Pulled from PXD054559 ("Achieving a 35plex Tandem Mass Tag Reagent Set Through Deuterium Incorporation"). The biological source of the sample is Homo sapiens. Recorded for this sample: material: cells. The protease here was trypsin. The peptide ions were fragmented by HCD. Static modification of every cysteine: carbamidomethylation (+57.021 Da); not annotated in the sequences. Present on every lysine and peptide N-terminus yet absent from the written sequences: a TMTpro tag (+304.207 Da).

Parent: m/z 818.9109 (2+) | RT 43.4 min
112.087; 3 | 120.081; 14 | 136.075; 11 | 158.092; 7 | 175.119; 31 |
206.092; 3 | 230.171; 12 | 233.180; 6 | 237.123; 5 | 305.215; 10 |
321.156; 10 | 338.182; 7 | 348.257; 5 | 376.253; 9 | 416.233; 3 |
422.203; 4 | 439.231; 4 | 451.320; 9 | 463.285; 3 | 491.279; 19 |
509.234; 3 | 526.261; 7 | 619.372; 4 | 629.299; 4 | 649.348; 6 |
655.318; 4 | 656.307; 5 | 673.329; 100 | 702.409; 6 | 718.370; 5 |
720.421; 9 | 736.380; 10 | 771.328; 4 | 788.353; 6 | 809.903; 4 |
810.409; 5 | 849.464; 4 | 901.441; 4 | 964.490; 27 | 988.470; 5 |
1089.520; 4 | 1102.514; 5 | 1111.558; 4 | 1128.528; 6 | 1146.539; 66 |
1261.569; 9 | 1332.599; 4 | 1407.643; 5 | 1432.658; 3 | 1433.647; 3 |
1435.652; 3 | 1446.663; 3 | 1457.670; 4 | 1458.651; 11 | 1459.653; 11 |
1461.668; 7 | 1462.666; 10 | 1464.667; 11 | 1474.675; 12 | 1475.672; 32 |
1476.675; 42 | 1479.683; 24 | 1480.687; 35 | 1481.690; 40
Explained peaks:
112.087 → imm. R-17
120.081 → imm. F
136.075 → imm. Y
158.092 → y(1)-17
175.119 → y(1)
305.215 → intact tag
321.156 → y(2)-17
338.182 → y(2)
348.257 → a(1)
376.253 → b(1)
422.203 → y(3)-17
439.231 → y(3)
463.285 → a(2)
491.279 → b(2)
509.234 → y(4)-17
526.261 → y(4)
649.348 → b(4)
655.318 → y(5)-18
656.307 → y(5)-17
673.329 → y(5)
718.370 → b(5)-18
736.380 → b(5)
771.328 → y(6)-17
788.353 → y(6)
809.903 → precursor-18^2
810.409 → precursor-18^2+i
849.464 → b(6)
901.441 → y(7)
964.490 → b(7)
988.470 → y(8)
1089.520 → y(9)
1111.558 → b(8)
1128.528 → y(10)-18
1146.539 → y(10)
1261.569 → y(11)
Sequence: ADGTSLDFSTYR
P(correct): 0.99
Mods: only the fixed ones
Elemental formula: C65[13C]7H110N16[15N]2O25
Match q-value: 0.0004
Protein: Outer kinetochore KNL1 complex subunit KNL1 (KNL1, Q8NG31)
Protein positions: 1856-1867
Taxon: Homo sapiens
Precursor neutral mass: 1635.807 Da
Residues the ladder does not order: none